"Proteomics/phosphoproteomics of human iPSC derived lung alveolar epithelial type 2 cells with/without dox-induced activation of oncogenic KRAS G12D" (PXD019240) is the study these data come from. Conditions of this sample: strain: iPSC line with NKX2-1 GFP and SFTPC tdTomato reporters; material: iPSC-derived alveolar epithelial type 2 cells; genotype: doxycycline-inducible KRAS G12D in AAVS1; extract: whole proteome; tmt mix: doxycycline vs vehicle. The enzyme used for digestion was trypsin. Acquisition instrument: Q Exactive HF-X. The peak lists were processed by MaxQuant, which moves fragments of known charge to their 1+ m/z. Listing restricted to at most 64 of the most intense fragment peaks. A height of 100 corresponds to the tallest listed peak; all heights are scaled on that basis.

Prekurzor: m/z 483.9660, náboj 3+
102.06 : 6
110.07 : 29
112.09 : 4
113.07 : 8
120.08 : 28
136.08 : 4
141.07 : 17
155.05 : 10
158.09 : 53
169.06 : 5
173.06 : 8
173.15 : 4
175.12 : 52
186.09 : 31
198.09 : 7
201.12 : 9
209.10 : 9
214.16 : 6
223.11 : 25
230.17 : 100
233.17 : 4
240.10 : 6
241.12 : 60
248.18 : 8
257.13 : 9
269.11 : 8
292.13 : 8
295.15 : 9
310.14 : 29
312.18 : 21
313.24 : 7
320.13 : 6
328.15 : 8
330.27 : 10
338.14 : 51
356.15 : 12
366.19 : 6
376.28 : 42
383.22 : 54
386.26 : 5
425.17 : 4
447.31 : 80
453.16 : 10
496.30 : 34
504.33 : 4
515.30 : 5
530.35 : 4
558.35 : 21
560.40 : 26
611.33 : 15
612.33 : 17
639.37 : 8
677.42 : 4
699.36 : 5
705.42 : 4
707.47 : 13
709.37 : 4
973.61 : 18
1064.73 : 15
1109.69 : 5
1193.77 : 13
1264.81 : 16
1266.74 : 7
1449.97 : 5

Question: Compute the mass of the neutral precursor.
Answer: Take the m/z, subtract 1.00728, multiply what remains by 3, and you get 1448.876 Da.

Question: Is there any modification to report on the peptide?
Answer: Affirmative: a TMT 6/10/11-plex tag on K5 and a TMT 6/10/11-plex tag on K9.

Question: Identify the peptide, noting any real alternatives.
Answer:
1. NAAEK(tmt)FLAK(tmt), 99%

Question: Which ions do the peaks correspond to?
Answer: 230.17 = cleaved tag, 447.31 = y2, 158.09 = a2, 376.28 = y1, 186.09 = b2, 120.08 = imm(F), 560.40 = y3, 558.35 = internal-AEK(tmt), 1264.81 = y7, 1064.73 = y5, 1193.77 = y6, 707.47 = y4, 257.13 = b3, 240.10 = b3-NH3, 102.06 = imm(E), 169.06 = b2-NH3, 705.42 = internal-AEK(tmt)F